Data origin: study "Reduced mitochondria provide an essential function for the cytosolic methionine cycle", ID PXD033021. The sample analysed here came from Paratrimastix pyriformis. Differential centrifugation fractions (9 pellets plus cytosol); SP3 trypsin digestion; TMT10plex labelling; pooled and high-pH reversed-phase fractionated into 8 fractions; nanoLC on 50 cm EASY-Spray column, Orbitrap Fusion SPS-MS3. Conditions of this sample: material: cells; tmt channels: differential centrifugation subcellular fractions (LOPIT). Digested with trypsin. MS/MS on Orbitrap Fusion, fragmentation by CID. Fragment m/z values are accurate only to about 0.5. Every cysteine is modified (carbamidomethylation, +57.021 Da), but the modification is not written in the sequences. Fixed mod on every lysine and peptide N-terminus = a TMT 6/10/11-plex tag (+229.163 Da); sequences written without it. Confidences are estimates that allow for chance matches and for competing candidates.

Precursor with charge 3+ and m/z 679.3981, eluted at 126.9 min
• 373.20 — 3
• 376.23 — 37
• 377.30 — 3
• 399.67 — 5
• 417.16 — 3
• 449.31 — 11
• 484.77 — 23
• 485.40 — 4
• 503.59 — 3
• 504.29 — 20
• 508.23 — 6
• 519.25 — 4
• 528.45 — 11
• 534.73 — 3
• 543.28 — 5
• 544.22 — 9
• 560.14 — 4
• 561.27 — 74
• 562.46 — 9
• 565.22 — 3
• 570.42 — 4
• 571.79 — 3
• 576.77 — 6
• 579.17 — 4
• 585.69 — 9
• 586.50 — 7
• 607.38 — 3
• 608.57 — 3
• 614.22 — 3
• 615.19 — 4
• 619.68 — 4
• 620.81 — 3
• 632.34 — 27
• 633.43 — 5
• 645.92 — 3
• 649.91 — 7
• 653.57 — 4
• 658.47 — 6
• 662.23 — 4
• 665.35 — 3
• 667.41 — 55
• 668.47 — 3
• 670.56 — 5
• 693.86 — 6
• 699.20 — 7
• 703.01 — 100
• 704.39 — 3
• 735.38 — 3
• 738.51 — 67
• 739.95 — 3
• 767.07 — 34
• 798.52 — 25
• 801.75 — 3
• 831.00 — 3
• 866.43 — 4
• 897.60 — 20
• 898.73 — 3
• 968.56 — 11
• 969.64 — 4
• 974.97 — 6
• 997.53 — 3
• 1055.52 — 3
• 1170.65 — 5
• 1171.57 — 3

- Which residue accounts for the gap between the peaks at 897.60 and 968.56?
  For a gap of 70.96, the match is alanine (A), with residue mass 71.04.

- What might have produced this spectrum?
  VLSGLVVASDYAAGQK
Reliability: 99%

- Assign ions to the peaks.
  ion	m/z
y1+ +K	376.23
y2+ +Q	504.29
y3+ +G	561.27
y4+ +A	632.34
y6+ +YA	866.43
y8++ +SD	534.73
y9++ +A	570.42
b6+	798.52
b7+ +V	897.60
b7++	449.31
b8+ +A	968.56
b8++	484.77
b9++ +S	528.45
b10+ +D	1170.65
b10++	585.69
b11++ +Y	667.41
b12++ +A	703.01
b13++ +A	738.51
b14++ +G	767.07
b15++ +Q	831.00
y3-H2O+	543.28
y3-NH3+	544.22
y1+ 13C	377.30
y3+ 13C	562.46
y4+ 13C	633.43
b7+ 13C	898.73
b8+ 13C	969.64
b10+ 13C	1171.57

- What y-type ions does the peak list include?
  y1, y2, y3, y4, y6, y8 and y9.

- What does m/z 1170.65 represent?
  m/z 1170.65, ion b10+, the first 10 residues (VLSGLVVASD), charge 1+.

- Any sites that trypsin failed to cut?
  No site was missed.